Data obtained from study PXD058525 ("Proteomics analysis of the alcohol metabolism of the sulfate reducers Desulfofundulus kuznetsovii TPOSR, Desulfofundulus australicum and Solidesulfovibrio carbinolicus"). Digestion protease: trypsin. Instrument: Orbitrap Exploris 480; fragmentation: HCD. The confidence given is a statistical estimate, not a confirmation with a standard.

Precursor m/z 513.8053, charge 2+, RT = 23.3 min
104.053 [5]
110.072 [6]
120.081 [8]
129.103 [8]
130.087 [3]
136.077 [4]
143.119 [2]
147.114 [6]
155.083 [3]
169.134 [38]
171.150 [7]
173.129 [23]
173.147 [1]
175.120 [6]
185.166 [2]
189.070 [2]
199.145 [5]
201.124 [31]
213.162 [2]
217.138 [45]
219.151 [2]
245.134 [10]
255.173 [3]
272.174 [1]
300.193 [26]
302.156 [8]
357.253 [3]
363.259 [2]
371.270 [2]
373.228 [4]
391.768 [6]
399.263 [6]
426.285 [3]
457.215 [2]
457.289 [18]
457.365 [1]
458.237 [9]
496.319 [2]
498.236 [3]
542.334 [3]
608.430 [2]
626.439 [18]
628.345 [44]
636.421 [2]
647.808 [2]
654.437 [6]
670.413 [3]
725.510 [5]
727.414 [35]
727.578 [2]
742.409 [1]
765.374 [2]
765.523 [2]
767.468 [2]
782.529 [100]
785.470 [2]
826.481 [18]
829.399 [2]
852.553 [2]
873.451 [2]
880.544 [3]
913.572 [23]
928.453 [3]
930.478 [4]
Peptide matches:
1) SLVVIGPGER (confident)
Formula: C45H79N13O14; Calculated monoisotopic mass: 1025.5869 Da; Precursor error: +8.9 ppm; Intensity explained: 34%; Cleavages seen: 5 of 9; Source protein: MBL fold metallo-hydrolase (C3Y92_06975, A0A4P6HIL1); Observed mass: 1025.596 Da
Peak identities: 173.129 a2 | 175.120 y1 | 201.124 b2 | 300.193 b3 | 371.270 a4 | 399.263 b4 | 458.237 y4 | 498.236 y5-17 | 628.345 y6 | 727.414 y7 | 826.481 y8
Probable second peptide in the scan: LMGVLRPLK (2+, m/z 513.83): 147.114 y1 | 245.134 b2 | 302.156 b3 | 357.253 y3 | 626.439 y5 | 670.413 b6 | 725.510 y6 | 767.468 b7 | 782.529 y7 | 880.544 b8 | 913.572 y8